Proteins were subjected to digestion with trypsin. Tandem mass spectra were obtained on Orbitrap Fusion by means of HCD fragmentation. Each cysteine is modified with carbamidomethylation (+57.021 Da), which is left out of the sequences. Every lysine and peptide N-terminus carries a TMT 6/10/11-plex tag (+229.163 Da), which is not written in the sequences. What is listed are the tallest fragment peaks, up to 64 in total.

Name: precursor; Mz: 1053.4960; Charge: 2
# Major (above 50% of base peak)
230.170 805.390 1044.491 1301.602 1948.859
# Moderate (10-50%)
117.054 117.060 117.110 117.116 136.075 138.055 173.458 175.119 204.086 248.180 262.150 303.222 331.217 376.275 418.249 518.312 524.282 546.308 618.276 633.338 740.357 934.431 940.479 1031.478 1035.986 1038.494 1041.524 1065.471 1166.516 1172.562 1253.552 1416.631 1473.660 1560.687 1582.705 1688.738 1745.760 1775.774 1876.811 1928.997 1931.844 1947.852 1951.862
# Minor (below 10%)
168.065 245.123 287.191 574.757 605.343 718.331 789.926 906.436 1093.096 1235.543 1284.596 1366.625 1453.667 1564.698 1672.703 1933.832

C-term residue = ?
Arginine, R.

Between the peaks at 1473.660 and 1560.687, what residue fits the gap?
The spacing comes out at 87.027. That corresponds to serine (S), residue mass 87.032.

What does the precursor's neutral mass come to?
2104.977 Da. Working: subtract the proton mass 1.00728 from the m/z, then multiply by 2.

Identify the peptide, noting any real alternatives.
1. TSQSGDEMTSLSEYVSR [very strong]

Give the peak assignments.
175.119 [y1], 262.150 [y2], 524.282 [y4], 740.357 [y6], 940.479 [y8], 1041.524 [y9], 1172.562 [y10], 1301.602 [y11], 1416.631 [y12], 1473.660 [y13], 1560.687 [y14], 1688.738 [y15], 1775.774 [y16], 331.217 [b1], 418.249 [b2], 546.308 [b3], 633.338 [b4], 805.390 [b6], 934.431 [b7], 1065.471 [b8], 1166.516 [b9], 1253.552 [b10], 1366.625 [b11], 1453.667 [b12], 1582.705 [b13], 1745.760 [b14], 245.123 [y2-NH3], 1235.543 [b10-H2O], 1564.698 [b13-H2O], 303.222 [a1], 518.312 [a3], 605.343 [a4], 906.436 [a7], 1044.491 [parent-H2O++], 136.075 [immonium Y], 230.170 [whole tag]

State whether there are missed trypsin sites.
Zero missed sites.

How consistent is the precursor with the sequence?
The m/z calculates to 1053.4966, so the error is -0.5 ppm.